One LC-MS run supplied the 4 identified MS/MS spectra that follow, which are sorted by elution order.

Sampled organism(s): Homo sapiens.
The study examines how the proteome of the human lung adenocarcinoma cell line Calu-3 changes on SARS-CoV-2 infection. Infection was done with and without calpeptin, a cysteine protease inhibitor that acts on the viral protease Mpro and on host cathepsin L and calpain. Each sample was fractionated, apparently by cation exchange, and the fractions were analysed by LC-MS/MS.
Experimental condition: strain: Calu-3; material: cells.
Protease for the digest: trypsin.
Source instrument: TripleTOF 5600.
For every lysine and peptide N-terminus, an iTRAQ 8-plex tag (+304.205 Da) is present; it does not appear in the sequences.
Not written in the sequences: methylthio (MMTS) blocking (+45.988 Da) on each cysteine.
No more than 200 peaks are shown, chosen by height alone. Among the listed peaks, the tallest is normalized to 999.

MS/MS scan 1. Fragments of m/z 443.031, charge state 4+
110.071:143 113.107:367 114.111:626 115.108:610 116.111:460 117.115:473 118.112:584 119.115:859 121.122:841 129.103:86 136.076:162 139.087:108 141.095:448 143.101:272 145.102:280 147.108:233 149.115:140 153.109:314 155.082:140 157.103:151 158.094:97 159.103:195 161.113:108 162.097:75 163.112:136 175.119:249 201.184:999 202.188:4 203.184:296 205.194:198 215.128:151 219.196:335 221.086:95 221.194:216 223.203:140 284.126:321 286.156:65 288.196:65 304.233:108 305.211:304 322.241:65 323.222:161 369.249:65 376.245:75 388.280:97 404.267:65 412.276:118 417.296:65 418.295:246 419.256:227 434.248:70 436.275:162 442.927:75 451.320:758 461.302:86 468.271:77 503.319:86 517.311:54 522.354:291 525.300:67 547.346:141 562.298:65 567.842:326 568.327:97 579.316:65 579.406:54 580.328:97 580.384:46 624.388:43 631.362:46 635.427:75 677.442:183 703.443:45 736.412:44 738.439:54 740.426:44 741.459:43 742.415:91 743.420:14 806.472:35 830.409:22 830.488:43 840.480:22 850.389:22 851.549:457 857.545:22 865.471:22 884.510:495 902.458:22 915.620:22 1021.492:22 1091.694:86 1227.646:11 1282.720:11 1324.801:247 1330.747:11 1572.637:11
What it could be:
1. NKPGEIAK 0.99
Peaks accounted for: 113.107 -> reporter; 114.111 -> reporter; 115.108 -> reporter; 116.111 -> reporter; 117.115 -> reporter; 118.112 -> reporter; 119.115 -> reporter; 121.122 -> reporter; 305.211 -> tag ion; 419.256 -> b1; 451.320 -> y1; 503.319 -> b4²⁺; 522.354 -> y2; 567.842 -> b5²⁺; 624.388 -> b6²⁺; 851.549 -> b2

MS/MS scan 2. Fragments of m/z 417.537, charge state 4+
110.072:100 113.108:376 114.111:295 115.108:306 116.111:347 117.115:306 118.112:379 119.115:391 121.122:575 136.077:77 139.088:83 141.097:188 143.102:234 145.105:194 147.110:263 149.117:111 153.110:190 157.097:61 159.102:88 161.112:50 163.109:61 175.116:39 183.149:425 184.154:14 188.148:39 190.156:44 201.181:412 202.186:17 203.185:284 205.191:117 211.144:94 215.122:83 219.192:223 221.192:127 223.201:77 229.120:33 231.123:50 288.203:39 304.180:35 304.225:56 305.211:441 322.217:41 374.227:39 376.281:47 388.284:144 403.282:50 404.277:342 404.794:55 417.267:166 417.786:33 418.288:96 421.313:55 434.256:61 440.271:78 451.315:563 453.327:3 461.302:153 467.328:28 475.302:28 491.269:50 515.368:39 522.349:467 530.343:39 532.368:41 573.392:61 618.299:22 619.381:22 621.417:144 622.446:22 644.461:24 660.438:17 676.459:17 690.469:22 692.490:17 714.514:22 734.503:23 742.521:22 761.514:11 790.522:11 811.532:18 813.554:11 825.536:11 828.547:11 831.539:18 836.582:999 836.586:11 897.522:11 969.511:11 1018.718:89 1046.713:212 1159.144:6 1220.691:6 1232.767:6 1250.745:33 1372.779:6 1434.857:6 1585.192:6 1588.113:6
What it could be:
1. VKPIVAK 0.99
Peaks accounted for: 113.108 -> reporter; 114.111 -> reporter; 115.108 -> reporter; 116.111 -> reporter; 117.115 -> reporter; 118.112 -> reporter; 119.115 -> reporter; 121.122 -> reporter; 305.211 -> tag ion; 376.281 -> a1; 404.277 -> b1; 451.315 -> y1; 467.328 -> b3²⁺; 522.349 -> y2; 573.392 -> b5²⁺; 621.417 -> y3; 734.503 -> y4; 831.539 -> y5; 836.582 -> b2; 1018.718 -> a4; 1046.713 -> b4

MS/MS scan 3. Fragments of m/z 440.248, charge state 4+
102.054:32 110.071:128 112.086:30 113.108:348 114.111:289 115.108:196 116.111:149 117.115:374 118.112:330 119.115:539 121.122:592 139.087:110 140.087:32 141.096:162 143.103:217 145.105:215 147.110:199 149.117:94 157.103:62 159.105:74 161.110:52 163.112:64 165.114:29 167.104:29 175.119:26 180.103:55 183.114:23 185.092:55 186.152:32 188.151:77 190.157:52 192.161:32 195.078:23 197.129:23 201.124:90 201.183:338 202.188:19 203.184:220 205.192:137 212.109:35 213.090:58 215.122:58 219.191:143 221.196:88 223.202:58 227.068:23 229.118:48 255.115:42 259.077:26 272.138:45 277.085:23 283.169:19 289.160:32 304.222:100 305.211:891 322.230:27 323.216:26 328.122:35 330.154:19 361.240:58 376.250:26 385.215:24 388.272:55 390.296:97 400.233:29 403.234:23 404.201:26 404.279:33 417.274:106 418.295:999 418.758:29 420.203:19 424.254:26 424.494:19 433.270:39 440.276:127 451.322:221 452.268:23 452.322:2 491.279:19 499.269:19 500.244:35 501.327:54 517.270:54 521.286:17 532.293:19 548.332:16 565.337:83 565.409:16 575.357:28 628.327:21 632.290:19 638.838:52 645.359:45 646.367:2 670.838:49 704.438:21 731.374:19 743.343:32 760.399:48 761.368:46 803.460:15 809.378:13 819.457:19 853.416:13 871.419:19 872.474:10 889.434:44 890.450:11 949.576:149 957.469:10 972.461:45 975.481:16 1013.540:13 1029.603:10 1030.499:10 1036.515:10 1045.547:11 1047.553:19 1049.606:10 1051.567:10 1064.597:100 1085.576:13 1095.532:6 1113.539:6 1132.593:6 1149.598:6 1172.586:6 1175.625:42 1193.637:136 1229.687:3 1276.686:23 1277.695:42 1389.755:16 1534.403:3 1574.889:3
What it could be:
1. LM[+15.9949]EDLDRNK 0.99
Peaks accounted for: 102.054 -> immonium E; 112.086 -> immonium R-NH3; 113.108 -> reporter; 114.111 -> reporter; 115.108 -> reporter; 116.111 -> reporter; 117.115 -> reporter; 118.112 -> reporter; 119.115 -> reporter; 121.122 -> reporter; 361.240 -> y3²⁺; 390.296 -> a1; 418.295 -> b1; 418.758 -> y4²⁺; 451.322 -> y1; 452.322 -> y1 isotope; 548.332 -> y2-NH3; 565.337 -> b2; 670.838 -> y8²⁺; 704.438 -> y3-NH3; 819.457 -> y4-NH3; 949.576 -> y5; 1047.553 -> y6-NH3; 1064.597 -> y6; 1175.625 -> b7-H2O; 1193.637 -> b7; 1276.686 -> y8-CH4SO

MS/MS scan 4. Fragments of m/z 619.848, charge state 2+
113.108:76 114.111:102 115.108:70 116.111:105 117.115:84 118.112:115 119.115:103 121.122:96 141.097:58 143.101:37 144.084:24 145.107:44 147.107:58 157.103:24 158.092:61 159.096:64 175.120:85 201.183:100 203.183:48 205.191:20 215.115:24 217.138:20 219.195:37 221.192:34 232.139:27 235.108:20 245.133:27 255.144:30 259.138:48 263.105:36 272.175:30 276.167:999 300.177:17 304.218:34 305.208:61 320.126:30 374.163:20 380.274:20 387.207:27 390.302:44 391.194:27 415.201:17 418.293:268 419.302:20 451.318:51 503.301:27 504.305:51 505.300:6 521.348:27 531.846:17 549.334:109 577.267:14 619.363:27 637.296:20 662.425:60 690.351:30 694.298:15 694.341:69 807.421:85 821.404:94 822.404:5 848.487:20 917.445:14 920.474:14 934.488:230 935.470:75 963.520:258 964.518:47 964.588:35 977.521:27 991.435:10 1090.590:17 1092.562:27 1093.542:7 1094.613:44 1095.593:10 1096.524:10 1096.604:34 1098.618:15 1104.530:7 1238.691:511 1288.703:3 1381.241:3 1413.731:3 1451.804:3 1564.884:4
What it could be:
1. LMIWDTR 0.99
Peaks accounted for: 113.108 -> reporter; 114.111 -> reporter; 115.108 -> reporter; 116.111 -> reporter; 117.115 -> reporter; 118.112 -> reporter; 119.115 -> reporter; 121.122 -> reporter; 158.092 -> y1-NH3; 175.120 -> y1; 259.138 -> y2-NH3; 276.167 -> y2; 305.208 -> tag ion; 374.163 -> y3-NH3; 390.302 -> a1; 391.194 -> y3; 418.293 -> b1; 521.348 -> a2; 549.334 -> b2; 577.267 -> y4; 662.425 -> b3; 690.351 -> y5; 821.404 -> y6; 822.404 -> y6 isotope; 848.487 -> b4; 963.520 -> b5; 964.518 -> b5 isotope